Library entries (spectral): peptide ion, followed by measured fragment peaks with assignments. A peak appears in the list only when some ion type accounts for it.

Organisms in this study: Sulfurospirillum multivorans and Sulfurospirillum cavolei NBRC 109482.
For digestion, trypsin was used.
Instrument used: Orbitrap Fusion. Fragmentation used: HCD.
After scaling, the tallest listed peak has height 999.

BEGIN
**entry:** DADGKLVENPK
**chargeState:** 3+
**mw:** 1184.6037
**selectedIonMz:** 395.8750
102.055 [40] [imm(E)]
129.102 [999] [y1-H2O]
130.086 [112] [y1-NH3]
147.113 [237] [y1]
159.076 [932] [a2]
169.061 [30] [b2-H2O]
187.071 [218] [b2]
226.155 [155] [y2-H2O]
244.093 [51] [int(ADG)]
244.165 [657] [y2]
299.208 [37] [int(GKL)]
301.150 [70] [int(DGK)]
341.182 [112] [y3-NH3]
343.161 [38] [int(VEN)]
358.208 [169] [y3]
414.235 [130] [int(DGKL)]
414.253 [29] [y7²⁺]
442.764 [122] [y8²⁺]
469.241 [117] [y4-H2O]
487.251 [310] [y4]
500.277 [136] [y9²⁺]
582.288 [47] [b6-H2O]
586.320 [466] [y5]
600.300 [40] [b6]
699.404 [546] [y6]
END
Confidence: 0.99

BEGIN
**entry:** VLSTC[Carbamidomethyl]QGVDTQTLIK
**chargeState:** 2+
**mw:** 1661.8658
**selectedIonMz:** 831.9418
129.102 [221] [y1-H2O]
130.086 [85] [y1-NH3]
133.043 [179] [imm(C(cam))]
147.113 [291] [y1]
171.076 [63] [int(ST-H2O)]
185.165 [696] [a2]
189.087 [62] [int(ST)]
201.123 [59] [int(LS)]
213.160 [524] [b2]
242.186 [43] [y2-H2O]
260.197 [361] [y2]
262.086 [114] [int(TC[Carbamidomethyl])]
282.181 [109] [b3-H2O]
289.096 [194] [int(C[Carbamidomethyl]Q)]
300.192 [138] [b3]
331.107 [94] [int(STC[Carbamidomethyl]-H2O)]
346.118 [38] [int(C[Carbamidomethyl]QG)]
349.117 [53] [int(STC[Carbamidomethyl])]
373.281 [114] [y3]
383.229 [123] [b4-H2O]
390.144 [49] [int(TC[Carbamidomethyl]Q)]
445.187 [43] [int(C[Carbamidomethyl]QGV)]
474.328 [167] [y4]
477.176 [61] [int(STC[Carbamidomethyl]Q)]
602.388 [112] [y5]
623.310 [91] [y11-NH3²⁺]
631.825 [114] [y11²⁺]
682.347 [41] [y12²⁺]
689.329 [44] [b6]
703.436 [251] [y6]
716.860 [48] [y13-H2O²⁺]
818.463 [582] [y7]
917.531 [226] [y8]
974.552 [999] [y9]
1084.598 [83] [y10-H2O]
1085.585 [304] [y10-NH3]
1102.612 [303] [y10]
1245.618 [42] [y11-NH3]
1262.642 [300] [y11]
1363.689 [123] [y12]
1450.722 [333] [y13]
END
Confidence: 0.99

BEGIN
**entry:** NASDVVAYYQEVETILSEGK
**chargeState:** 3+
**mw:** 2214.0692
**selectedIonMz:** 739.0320
129.102 [186] [y1-H2O]
130.086 [43] [y1-NH3]
136.076 [999] [imm(Y)]
143.118 [86] [int(VA-CO)]
147.113 [75] [y1]
158.092 [276] [a2]
171.113 [60] [int(VA)]
171.149 [111] [int(VV-CO)]
183.113 [40] [int(LS-H2O)]
186.087 [234] [b2]
186.124 [45] [y2-H2O]
187.108 [92] [y2-NH3]
187.144 [65] [int(TI-CO)]
197.128 [48] [int(TI-H2O)]
199.144 [49] [int(VV)]
201.123 [127] [int(LS)]
204.134 [201] [y2]
207.113 [47] [int(AY-CO)]
215.103 [36] [int(DV)]
215.139 [62] [int(TI)]
229.118 [69] [int(EV)]
235.108 [50] [int(AY)]
258.108 [113] [int(QE)]
274.103 [37] [int(ASD)]
292.129 [196] [int(YQ)]
302.135 [90] [int(SDV)]
314.171 [41] [int(DVV)]
315.166 [118] [y3-H2O]
333.177 [100] [y3]
334.176 [38] [int(VAY)]
357.177 [40] [int(QEV)]
370.135 [36] [b4-H2O]
373.172 [49] [int(ASDV)]
388.146 [170] [b4]
401.203 [41] [int(SDVV)]
420.209 [460] [y4]
421.172 [117] [int(YQE)]
455.193 [42] [int(YYQ)]
459.221 [41] [a5]
470.189 [70] [b5-NH3]
487.215 [197] [b5]
533.293 [353] [y5]
569.256 [72] [b6-NH3]
586.284 [128] [b6]
607.818 [63] [y11-H2O²⁺]
640.294 [136] [b7-NH3]
646.377 [161] [y6]
657.321 [168] [b7]
747.426 [359] [y7]
802.375 [37] [b8-H2O]
803.356 [95] [b8-NH3]
820.385 [161] [b8]
858.458 [72] [y8-H2O]
876.468 [518] [y8]
975.536 [315] [y9]
983.448 [44] [b9]
1086.569 [63] [y10-H2O]
1104.580 [251] [y10]
1215.614 [92] [y11-NH3]
1232.639 [124] [y11]
1240.547 [46] [b11]
1395.701 [84] [y12]
END
Confidence: 0.99

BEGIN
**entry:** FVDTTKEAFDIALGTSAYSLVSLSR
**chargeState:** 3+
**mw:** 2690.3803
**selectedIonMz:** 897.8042
102.055 [129] [imm(E)]
120.081 [999] [imm(F)]
136.076 [940] [imm(Y)]
175.119 [257] [y1]
219.149 [186] [a2]
242.150 [131] [int(ALG)]
247.144 [176] [b2]
300.156 [100] [int(DIA)]
462.268 [358] [y4]
561.335 [261] [y5]
577.774 [212] [b10²⁺]
634.315 [98] [b11²⁺]
669.833 [177] [b12²⁺]
674.421 [163] [y6]
761.453 [436] [y7]
924.516 [801] [y8]
995.553 [429] [y9]
1082.586 [449] [y10]
1154.537 [412] [b10]
1183.632 [199] [y11]
1222.644 [161] [y12-H2O]
1240.653 [550] [y12]
1267.617 [124] [b11]
1335.724 [98] [y13-H2O]
1338.660 [218] [b12]
1353.736 [126] [y13]
END
Confidence: 0.99

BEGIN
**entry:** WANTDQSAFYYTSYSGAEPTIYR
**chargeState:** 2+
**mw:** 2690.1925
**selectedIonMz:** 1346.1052
136.076 [22] [imm(Y)]
159.092 [167] [imm(W)]
175.119 [132] [y1]
188.103 [23] [int(NT-CO)]
198.087 [27] [int(NT-H2O)]
216.098 [147] [int(NT)]
230.129 [63] [a2]
244.093 [26] [int(DQ)]
258.124 [149] [b2]
287.135 [45] [int(ANT)]
313.114 [42] [int(NTD-H2O)]
331.125 [88] [int(NTD)]
338.182 [264] [y2]
345.140 [47] [int(TDQ)]
355.140 [44] [b3-NH3]
372.167 [140] [b3]
402.162 [57] [int(ANTD)]
451.266 [78] [y3]
455.204 [48] [b4-H2O]
456.188 [41] [b4-NH3]
459.183 [55] [int(NTDQ)]
473.214 [76] [b4]
552.315 [31] [y4]
570.231 [64] [b5-H2O]
571.215 [72] [b5-NH3]
588.242 [163] [b5]
631.358 [29] [y5-H2O]
632.340 [38] [y5-NH3]
649.367 [999] [y5]
698.290 [76] [b6-H2O]
699.271 [75] [b6-NH3]
716.301 [77] [b6]
760.400 [28] [y6-H2O]
778.410 [258] [y6]
785.322 [58] [b7-H2O]
786.303 [62] [b7-NH3]
803.334 [47] [b7]
846.379 [22] [a8]
849.447 [98] [y7]
856.359 [89] [b8-H2O]
857.342 [109] [b8-NH3]
874.371 [73] [b8]
906.469 [297] [y8]
993.445 [25] [a9]
993.500 [501] [y9]
1003.428 [57] [b9-H2O]
1004.411 [78] [b9-NH3]
1021.438 [75] [b9]
1156.564 [238] [y10]
1166.491 [35] [b10-H2O]
1167.476 [44] [b10-NH3]
1184.501 [43] [b10]
1243.596 [429] [y11]
1326.636 [25] [y12-H2O]
1337.102 [24] [prec-H2O²⁺]
1489.697 [27] [y13-H2O]
1507.707 [437] [y13]
1670.771 [297] [y14]
1817.838 [166] [y15]
1888.875 [71] [y16]
1975.905 [44] [y17]
END
Confidence: 0.99